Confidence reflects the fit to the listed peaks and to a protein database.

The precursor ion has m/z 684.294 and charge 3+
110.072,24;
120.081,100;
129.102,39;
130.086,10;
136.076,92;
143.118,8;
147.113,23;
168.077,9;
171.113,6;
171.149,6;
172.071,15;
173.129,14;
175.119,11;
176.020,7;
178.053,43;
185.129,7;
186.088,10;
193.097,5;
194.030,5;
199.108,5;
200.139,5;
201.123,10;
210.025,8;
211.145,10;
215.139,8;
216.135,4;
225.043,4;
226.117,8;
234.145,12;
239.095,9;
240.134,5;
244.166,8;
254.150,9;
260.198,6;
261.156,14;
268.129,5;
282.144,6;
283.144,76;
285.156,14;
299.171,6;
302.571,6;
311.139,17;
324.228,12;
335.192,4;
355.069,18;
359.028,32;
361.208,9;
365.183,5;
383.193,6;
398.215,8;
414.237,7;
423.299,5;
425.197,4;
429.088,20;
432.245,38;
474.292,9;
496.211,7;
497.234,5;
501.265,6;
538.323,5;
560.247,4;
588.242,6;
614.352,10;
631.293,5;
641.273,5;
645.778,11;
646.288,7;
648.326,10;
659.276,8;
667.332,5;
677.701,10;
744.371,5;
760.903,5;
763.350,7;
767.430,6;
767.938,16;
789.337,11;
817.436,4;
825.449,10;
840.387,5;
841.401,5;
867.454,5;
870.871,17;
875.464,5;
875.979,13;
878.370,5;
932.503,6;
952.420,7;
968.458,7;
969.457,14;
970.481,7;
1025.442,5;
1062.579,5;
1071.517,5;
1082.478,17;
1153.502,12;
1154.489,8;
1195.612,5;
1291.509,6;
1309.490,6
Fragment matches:
147.113 y1
234.145 y2
335.192 y3
432.245 y4
648.326 y6
763.350 y7
878.370 y8
1025.442 y9
1153.502 y11
645.778 y12(2+)
789.337 y15(2+)
870.871 y16(2+)
311.139 b2
129.102 y1-18
130.086 y1-17
216.135 y2-18
414.237 y4-18
631.293 y6-17
283.144 a2
171.113 PT-28 internal
199.108 PT internal
110.072 imm H
120.081 imm F
136.076 imm Y
Proposed sequence: FYYTGEHAGFDDSEPTSK
Conf.: high
Mods: none
Formula: C92H123N21O33
Intensity explained: 45%
Bond coverage: 12 of 17
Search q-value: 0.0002
Protein match: Protein-L-isoaspartate(D-aspartate) O-methyltransferase (GEV33_011710, A0A8J6HA86)
Protein positions: 135-152
Taxon: Tenebrio molitor
Observed mass: 2049.860 Da

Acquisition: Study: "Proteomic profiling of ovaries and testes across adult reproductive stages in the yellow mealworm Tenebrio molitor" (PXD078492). The sample was prepared from Tenebrio molitor. Conditions of this sample: material: ovary; time: 1 days post-eclosion. enzyme=trypsin. Instrument: Q Exactive HF (fragmentation by HCD).